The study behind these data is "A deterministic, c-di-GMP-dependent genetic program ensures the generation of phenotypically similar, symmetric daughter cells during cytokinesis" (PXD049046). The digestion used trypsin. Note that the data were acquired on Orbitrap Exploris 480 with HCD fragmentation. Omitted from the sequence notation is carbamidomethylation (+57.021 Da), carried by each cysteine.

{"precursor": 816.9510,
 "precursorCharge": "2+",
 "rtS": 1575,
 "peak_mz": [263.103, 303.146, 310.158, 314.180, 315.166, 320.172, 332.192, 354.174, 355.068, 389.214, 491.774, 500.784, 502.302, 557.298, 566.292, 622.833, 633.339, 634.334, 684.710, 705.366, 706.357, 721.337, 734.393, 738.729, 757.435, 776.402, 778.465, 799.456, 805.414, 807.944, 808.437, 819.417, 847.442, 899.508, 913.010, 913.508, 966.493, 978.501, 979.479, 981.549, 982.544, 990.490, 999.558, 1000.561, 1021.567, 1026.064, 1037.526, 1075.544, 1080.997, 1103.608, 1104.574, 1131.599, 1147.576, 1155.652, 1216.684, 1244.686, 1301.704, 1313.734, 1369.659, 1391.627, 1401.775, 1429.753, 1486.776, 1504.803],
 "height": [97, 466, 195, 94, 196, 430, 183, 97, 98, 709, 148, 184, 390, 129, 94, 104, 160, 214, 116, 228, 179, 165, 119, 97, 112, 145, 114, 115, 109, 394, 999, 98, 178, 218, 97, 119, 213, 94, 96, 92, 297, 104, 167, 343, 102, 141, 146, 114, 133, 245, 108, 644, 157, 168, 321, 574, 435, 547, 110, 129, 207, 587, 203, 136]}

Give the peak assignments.
332.192 y3+; 389.214 y4+; 502.302 y5+; 633.339 y6+; 734.393 y7+; 805.414 y8+; 990.490 y10+; 1103.608 y11+; 1216.684 y12+; 1313.734 y13+; 320.172 b2+; 757.435 b6+; 899.508 b8+; 1000.561 b9+; 500.784 b9++; 1131.599 b10+; 566.292 b10++; 1244.686 b11+; 622.833 b11++; 1301.704 b12+; 1429.753 b13+; 1486.776 b14+; 314.180 y3-H2O+; 315.166 y3-NH3+; 303.146 b2-NH3+; 982.544 b9-H2O+; 491.774 b9-H2O++; 557.298 b10-H2O++; 1401.775 a13+; 807.944 p-H2O++; 808.437 p-NH3++

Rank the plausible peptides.
YRPILNAATMLGQGK
P(correct): 0.99
Alternatives: none in contention

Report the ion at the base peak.
The peak at m/z 808.437 is the ion p-NH3++, which here means the whole peptide after loss of ammonia.

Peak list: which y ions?
y3, y4, y5, y6, y7, y8, y10, y11, y12 and y13.

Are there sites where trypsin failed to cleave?
No, none.

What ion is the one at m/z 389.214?
At m/z 389.214: y4+, corresponding to the last 4 residues (GQGK), charge 1+.